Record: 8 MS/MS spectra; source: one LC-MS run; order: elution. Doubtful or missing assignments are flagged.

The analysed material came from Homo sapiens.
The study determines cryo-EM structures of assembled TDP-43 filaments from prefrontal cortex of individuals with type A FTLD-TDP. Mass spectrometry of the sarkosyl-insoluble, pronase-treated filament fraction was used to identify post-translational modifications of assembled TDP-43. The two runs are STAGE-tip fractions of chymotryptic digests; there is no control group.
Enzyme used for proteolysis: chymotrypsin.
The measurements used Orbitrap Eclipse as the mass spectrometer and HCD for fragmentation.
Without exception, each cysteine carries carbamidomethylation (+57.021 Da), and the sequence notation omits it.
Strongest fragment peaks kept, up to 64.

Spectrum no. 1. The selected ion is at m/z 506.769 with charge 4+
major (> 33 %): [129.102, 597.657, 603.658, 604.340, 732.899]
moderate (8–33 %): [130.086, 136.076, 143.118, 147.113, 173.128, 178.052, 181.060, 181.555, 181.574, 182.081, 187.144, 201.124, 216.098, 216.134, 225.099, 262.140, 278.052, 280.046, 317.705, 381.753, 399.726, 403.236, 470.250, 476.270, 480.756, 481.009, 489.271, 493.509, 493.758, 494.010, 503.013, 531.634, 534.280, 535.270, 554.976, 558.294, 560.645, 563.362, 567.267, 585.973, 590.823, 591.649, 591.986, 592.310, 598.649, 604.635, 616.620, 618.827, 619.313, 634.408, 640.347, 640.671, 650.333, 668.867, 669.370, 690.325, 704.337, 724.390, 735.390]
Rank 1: SQESKQESRSDKAKRLF
Certainty: near certain, 99%
Explained intensity: 23%
Protein's organism: Homo sapiens
Neutral mass: 2023.047 Da
Fragment annotation: 732.899 [y12++], 603.658 [y15+++], 560.645 [y14+++], 216.098 [b2], 669.370 [y11++ isotope], 381.753 [y6++], 668.867 [y11++], 531.634 [y13+++], 724.390 [y12-NH3++], 563.362 [y4], 403.236 [y10+++], 634.408 [y5], 317.705 [y5++]

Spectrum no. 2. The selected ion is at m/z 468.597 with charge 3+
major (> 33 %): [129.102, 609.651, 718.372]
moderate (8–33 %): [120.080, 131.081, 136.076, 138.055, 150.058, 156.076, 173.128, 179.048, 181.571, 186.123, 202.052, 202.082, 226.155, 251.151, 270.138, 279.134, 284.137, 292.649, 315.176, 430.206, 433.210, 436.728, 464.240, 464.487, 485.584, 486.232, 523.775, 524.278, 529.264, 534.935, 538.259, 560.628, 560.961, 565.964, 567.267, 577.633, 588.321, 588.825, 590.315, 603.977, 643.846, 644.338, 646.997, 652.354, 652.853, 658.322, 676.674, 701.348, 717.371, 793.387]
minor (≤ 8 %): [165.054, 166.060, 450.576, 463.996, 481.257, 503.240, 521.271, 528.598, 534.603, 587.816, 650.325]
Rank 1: none found
Neutral mass: 1402.769 Da

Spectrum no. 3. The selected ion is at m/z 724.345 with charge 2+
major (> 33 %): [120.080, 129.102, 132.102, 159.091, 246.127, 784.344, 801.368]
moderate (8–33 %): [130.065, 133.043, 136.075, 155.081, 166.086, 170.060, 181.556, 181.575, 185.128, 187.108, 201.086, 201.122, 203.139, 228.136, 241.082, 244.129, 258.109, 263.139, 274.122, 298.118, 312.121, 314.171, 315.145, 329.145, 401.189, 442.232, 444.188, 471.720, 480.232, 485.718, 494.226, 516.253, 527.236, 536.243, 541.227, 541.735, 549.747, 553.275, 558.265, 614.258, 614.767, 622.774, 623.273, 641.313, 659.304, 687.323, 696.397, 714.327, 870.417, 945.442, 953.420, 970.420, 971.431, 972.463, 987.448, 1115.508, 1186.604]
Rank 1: CLKNNGNWQEAL via the M+1 peak
Certainty: near certain, 99%
Explained intensity: 55%
Protein's organism: Homo sapiens
Neutral mass: 1446.675 Da (M+1 peak)
Fragment annotation: 159.091 [W immonium], 246.127 [a2], 801.368 [b7], 132.102 [y1], 784.344 [b7-NH3], 258.109 [int QE], 494.226 [b8++], 971.431 [b8-NH3 isotope], 203.139 [y2], 274.122 [b2], 970.420 [b8-NH3], 987.448 [b8], 201.086 [int EA], 549.747 [b9-NH3++], 315.145 [int WQ], 485.718 [b8-NH3++], 185.128 [y2-H2O], 133.043 [a1], 329.145 [int QEA], 687.323 [b6], 442.232 [y4-H2O], 1115.508 [b9], 558.265 [b9++], 623.273 [b10++ isotope], 444.188 [int WQE], 614.258 [b10-NH3++], 516.253 [b4], 622.774 [b10++], 314.171 [y3-H2O], 401.189 [b7++]

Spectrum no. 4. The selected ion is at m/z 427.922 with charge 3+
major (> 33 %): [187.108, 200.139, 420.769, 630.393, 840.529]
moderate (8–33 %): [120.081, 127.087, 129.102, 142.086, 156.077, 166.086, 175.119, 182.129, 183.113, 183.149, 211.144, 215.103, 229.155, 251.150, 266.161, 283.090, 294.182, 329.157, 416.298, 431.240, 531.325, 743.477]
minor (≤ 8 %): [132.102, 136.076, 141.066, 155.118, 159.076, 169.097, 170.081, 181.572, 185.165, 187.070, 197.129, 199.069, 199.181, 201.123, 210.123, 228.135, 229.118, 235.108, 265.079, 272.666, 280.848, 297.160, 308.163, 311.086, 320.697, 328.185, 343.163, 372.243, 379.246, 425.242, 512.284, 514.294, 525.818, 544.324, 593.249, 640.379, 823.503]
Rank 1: DVQVPIVDKIR
Certainty: near certain, 99%
Explained intensity: 59%
Protein's organism: Homo sapiens
Neutral mass: 1280.744 Da
Fragment annotation: 187.108 [a2], 840.529 [y7], 630.393 [y5], 420.769 [y7++], 200.139 [y3-NH3++], 183.149 [int PI-CO], 416.298 [y3], 743.477 [y6], 531.325 [y4], 211.144 [int PI], 215.103 [b2], 175.119 [y1], 228.135 [int VQ], 823.503 [y7-NH3], 425.242 [int PIVD], 197.129 [int VP], 372.243 [y6++], 514.294 [y4-NH3], 343.163 [b3], 328.185 [int IVD], 525.818 [y9-NH3++]

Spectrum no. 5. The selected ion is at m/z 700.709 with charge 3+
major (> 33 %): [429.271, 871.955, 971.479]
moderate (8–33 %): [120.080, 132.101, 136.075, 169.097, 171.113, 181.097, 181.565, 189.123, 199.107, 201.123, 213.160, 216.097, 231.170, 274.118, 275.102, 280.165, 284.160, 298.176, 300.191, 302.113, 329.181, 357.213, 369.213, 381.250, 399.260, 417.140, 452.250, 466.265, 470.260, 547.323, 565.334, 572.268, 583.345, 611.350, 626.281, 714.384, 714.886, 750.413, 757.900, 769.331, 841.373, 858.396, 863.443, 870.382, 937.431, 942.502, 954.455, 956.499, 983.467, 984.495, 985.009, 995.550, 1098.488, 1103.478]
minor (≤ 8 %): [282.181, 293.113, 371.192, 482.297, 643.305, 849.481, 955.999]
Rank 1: RAVSEVSINRSLDSLDPAGL via the M+1 peak
Certainty: very likely, 90%
Explained intensity: 27%
Protein's organism: Homo sapiens
Neutral mass: 2099.105 Da (M+1 peak)
Fragment annotation: 871.955 [b16++], 357.213 [y4], 714.886 [b13++ isotope], 714.384 [b13++], 956.499 [b18++ isotope], 300.191 [int VSI], 863.443 [b16-NH3++], 171.113 [y2-H2O], 189.123 [y2], 132.101 [y1], 757.900 [b14++], 955.999 [b18++], 282.181 [int VSI-H2O]

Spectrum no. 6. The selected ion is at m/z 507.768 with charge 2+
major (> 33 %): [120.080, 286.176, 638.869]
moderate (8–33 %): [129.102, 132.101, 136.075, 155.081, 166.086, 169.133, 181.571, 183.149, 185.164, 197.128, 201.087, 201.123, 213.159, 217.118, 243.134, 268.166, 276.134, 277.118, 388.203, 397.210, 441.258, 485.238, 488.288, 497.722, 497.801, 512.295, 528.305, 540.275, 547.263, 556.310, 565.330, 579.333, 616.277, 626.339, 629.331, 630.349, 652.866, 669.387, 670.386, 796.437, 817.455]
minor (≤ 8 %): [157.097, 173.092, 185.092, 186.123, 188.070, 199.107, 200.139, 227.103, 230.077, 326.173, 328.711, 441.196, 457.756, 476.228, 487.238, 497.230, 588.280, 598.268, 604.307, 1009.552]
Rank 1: MGGGLAEIPGL
Certainty: very likely, 85%
Explained intensity: 20%
Protein's organism: Homo sapiens
Neutral mass: 1013.521 Da
Fragment annotation: 286.176 [y3], 132.101 [y1], 616.277 [b7], 268.166 [y3-H2O], 528.305 [y5], 588.280 [a7], 598.268 [b7-H2O], 487.238 [b6]

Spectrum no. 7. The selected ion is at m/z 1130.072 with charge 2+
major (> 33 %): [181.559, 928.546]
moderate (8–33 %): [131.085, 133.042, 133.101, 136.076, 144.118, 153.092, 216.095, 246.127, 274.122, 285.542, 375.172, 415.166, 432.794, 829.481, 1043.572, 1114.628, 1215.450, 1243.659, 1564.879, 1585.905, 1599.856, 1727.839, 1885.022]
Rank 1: CLTGVEDQLQADVRPTLETL via the M+1 peak
Certainty: very likely, 90%
Explained intensity: 32%
Protein's organism: Homo sapiens
Neutral mass: 2258.129 Da (M+1 peak)
Fragment annotation: 928.546 [y8], 246.127 [a2], 1043.572 [y9], 829.481 [y7], 274.122 [b2], 1114.628 [y10], 375.172 [b3], 133.042 [a1]

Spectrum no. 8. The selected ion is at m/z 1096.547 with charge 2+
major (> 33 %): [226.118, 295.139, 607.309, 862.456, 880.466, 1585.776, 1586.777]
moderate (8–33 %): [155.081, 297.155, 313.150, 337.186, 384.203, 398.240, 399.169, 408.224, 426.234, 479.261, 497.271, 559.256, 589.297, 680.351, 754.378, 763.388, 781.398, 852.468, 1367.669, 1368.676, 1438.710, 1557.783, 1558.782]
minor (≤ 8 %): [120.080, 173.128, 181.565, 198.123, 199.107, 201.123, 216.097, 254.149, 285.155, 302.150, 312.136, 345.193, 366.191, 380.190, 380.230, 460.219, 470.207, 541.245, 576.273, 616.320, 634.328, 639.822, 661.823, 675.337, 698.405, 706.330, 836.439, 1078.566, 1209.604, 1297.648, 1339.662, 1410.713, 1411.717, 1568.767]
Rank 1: FVHPGAATVPTMSAAFPGASLY
Certainty: very likely, 90%
Explained intensity: 73%
Protein's organism: Homo sapiens
Neutral mass: 2191.079 Da
Fragment annotation: 607.309 [y6], 880.466 [b9], 1586.777 [b16 isotope], 226.118 [int PGA], 862.456 [b9-H2O], 1585.776 [b16], 313.150 [int PGAS], 384.203 [b3], 1438.710 [b15], 426.234 [int PGASL], 781.398 [b8], 155.081 [int PG], 1558.782 [a16 isotope], 754.378 [y7], 763.388 [b8-H2O], 680.351 [b7], 1557.783 [a16], 852.468 [a9], 559.256 [int PTMSAA], 497.271 [int PGAATV], 297.155 [int PGAA], 1368.676 [b14 isotope], 589.297 [y6-H2O], 1367.669 [b14], 199.107 [int PT], 120.080 [F immonium], 1078.566 [b11], 173.128 [int TV-CO], 201.123 [int TV], 639.822 [b13-H2O++], 1209.604 [b12], 1411.717 [a15 isotope], 1410.713 [a15], 675.337 [b14-H2O++], 302.150 [int FPG], 366.191 [b3-H2O], 216.097 [int GAS]